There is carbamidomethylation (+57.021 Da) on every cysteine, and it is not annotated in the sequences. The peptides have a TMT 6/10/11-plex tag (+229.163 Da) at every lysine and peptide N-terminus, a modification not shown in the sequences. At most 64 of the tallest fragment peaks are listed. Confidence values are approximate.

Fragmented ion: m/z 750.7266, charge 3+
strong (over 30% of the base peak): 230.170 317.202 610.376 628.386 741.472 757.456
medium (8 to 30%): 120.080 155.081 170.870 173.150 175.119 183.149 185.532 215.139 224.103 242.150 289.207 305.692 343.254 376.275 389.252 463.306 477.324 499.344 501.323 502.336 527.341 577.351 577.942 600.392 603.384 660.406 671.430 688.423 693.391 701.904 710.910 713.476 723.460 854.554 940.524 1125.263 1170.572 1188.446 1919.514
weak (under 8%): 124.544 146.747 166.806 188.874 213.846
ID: SPLTILQDDNS(ph)PGTLTLR
Certainty: confident, 99%
PTMs: phosphorylation on S11
Chemical formula: C91[13C]4H162N24[15N]O35P
Precursor error: +3.2 ppm
Stretches of unproven order: P2-L3, Q7-S11, T16-L17
Fragment ions: 628.386 is b(4), 610.376 is b(4)-H2O, 757.456 is y(7), 230.170 is cleaved tag, 317.202 is b(1), 741.472 is b(5), 600.392 is a(4), 527.341 is b(3), 175.119 is y(1), 1170.572 is y(11)-H3PO4, 499.344 is a(3), 389.252 is y(3), 854.554 is b(6), 502.336 is y(4), 289.207 is a(1), 723.460 is b(5)-H2O, 155.081 is PG internal, 242.150 is LQ internal, 713.476 is a(5), 215.139 is LT internal, 603.384 is y(5), 940.524 is y(9)-H3PO4, 660.406 is y(6)

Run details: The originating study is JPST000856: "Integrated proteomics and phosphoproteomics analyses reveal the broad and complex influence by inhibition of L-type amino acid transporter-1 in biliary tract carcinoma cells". The sample comes from Homo sapiens. The sample: strain: HuCCT1; material: biliary tract cancer cells; extract: IMAC phosphopeptide enrichment. Cleaved with trypsin. The mass spectrometer used for acquisition was Q Exactive.